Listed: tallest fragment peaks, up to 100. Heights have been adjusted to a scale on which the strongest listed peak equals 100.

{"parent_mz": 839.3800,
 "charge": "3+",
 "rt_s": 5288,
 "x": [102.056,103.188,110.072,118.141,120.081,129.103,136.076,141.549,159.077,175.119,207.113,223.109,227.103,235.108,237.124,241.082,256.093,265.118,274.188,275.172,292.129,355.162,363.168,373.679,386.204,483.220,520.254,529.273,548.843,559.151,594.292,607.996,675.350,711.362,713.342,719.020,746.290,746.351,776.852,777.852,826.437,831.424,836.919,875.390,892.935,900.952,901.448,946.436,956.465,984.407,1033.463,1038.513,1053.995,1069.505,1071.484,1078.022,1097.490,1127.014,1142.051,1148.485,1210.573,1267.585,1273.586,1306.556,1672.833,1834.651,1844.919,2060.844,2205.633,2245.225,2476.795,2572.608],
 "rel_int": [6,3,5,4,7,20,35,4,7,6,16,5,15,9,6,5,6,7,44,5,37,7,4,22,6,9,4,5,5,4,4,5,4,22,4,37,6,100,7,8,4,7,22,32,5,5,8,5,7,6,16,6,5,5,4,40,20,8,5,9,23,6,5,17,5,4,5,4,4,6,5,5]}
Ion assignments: 746.351 is y6+ | 274.188 is y2+ | 136.076 is Y immonium | 875.390 is y7+ | 1210.573 is b10+ | 373.679 is y6++ | 1097.490 is b9+ | 1306.556 is y12+ | 1033.463 is y9+ | 227.103 is internal-EP | 1148.485 is y10+ | 776.852 is b14-H2O++ | 265.118 is b2+ | 159.077 is internal-GT | 237.124 is a2+ | 984.407 is b8+ | 1267.585 is b11+ | 175.119 is y1+ | 102.056 is E immonium | 946.436 is y8+ | 520.254 is y4+
Best candidate: YTSEMRSELLGTDSAEPEMDVR [0.99]
Formula: C103H166N28O41S2; Theoretical neutral mass: 2515.1207 Da; Backbone bonds with an ion: 13 of 21; Source protein: Vesicle transport protein USE1 (USE1, Q9NZ43); Protein's organism: Homo sapiens

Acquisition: This sample is of Homo sapiens origin. Experimental condition: strain: K562; material: cytoplasmic fraction; extract: total protein; method: nanoLC-MS/MS Q Exactive Plus, data-dependent. Protein cleavage by trypsin. MS/MS fragmentation: HCD.